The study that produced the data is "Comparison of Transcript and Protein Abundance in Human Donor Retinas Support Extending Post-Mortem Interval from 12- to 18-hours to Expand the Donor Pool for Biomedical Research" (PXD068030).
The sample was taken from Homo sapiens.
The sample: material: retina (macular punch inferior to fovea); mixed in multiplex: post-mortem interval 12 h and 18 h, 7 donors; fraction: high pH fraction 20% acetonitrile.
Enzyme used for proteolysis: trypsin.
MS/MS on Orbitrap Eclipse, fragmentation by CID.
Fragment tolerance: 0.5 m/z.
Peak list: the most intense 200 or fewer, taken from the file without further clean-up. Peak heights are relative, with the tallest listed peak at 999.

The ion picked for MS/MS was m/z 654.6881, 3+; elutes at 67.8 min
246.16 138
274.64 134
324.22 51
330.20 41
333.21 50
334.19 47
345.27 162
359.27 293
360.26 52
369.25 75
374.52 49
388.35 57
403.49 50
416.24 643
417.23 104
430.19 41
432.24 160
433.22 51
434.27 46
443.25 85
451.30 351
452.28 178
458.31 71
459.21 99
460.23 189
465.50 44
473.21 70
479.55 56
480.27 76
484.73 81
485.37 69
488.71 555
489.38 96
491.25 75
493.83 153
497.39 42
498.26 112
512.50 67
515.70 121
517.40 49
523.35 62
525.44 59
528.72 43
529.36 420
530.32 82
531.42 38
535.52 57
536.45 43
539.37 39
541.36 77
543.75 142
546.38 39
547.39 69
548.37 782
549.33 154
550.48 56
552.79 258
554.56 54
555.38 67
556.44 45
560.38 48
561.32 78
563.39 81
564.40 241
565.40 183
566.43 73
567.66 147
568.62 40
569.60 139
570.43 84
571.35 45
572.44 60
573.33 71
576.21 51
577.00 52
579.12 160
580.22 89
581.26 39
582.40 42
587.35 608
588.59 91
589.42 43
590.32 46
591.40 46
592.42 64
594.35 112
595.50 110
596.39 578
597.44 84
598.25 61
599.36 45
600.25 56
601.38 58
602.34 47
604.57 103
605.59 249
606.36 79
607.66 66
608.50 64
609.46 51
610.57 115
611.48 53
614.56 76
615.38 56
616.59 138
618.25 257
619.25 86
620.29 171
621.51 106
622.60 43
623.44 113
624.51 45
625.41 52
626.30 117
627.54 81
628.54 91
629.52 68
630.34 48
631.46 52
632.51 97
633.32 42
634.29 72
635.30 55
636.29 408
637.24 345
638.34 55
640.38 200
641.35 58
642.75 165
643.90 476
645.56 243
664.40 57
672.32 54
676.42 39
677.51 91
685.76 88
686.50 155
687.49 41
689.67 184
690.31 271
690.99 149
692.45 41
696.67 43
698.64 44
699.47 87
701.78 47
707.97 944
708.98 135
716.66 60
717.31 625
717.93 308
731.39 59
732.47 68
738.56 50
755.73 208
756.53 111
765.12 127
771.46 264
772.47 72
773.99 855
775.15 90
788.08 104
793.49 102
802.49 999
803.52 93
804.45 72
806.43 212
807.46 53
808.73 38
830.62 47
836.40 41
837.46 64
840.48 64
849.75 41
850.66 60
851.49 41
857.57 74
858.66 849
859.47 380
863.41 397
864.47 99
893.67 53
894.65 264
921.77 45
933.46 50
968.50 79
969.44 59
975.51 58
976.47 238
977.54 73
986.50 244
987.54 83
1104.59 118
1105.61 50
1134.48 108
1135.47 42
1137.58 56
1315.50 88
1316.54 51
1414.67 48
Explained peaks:
246.16	y2
359.27	y3
416.24	y4
529.36	y5
771.46	y7
858.66	y8
986.50	y9
493.83	y9(2+)
579.12	y11(2+)
491.25	b2
620.29	b3
806.43	b5
863.41	b6
976.47	b7
488.71	b7(2+)
1104.59	b8
552.79	b8(2+)
596.39	b9(2+)
717.31	b11(2+)
773.99	b12(2+)
802.49	b13(2+)
894.65	b15(2+)
640.38	y6-H2O
543.75	b8-H2O(2+)
587.35	b9-H2O(2+)
765.12	y15(2+) or b12-H2O(2+)
360.26	y3 iso1
417.23	y4 iso1
530.32	y5 iso1
772.47	y7 iso1
807.46	b5 iso1
859.47	y8 iso1
864.47	b6 iso1
977.54	b7 iso1
987.54	y9 iso1
1105.61	b8 iso1
Candidate sequences:
* [TMTpro]-EGEGEGLQSLEIGIAR (prob. 99%)
Modifications: a TMTpro tag on the N-terminus | Chemical formula: C77[13C]7H141N21[15N]2O30 | Calculated mass: 1961.0390 Da | Explained intensity: 40% | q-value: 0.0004 | Protein match: Protein AHNAK2 (AHNAK2, Q8IVF2) | Position in protein: 449-464 | Protein's organism: Homo sapiens | Stretches of unproven order: E1-G2, G4-E5, L10-E11